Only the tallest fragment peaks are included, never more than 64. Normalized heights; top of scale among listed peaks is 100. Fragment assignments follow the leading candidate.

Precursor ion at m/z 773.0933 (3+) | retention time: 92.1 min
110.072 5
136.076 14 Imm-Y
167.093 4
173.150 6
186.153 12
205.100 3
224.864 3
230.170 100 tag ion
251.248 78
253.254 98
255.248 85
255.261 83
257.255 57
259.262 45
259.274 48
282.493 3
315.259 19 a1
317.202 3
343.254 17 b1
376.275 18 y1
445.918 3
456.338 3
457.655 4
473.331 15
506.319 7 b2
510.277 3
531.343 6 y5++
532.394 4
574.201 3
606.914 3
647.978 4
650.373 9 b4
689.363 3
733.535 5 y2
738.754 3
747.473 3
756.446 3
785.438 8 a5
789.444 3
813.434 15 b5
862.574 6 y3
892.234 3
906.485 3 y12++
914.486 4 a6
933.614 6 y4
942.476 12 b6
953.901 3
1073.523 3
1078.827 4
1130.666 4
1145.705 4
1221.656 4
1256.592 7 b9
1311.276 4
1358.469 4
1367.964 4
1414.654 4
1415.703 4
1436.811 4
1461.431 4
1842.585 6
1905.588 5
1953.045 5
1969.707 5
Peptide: (tmt)-LYSGYEQADQAEK(tmt)K(tmt) (prob. 99%)
Mass error: +0.5 ppm
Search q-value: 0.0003
Protein's organism: Mytilus galloprovincialis
Neutral mass: 2316.258 Da
Order not fixed by the main ion series: S3-G4, Q7-D9

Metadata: Species: Mytilus galloprovincialis. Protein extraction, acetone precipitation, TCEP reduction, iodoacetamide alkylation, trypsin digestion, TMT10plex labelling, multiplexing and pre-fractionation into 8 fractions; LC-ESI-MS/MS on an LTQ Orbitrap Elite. The proteins underwent trypsin digestion. Instrument: LTQ Orbitrap Elite.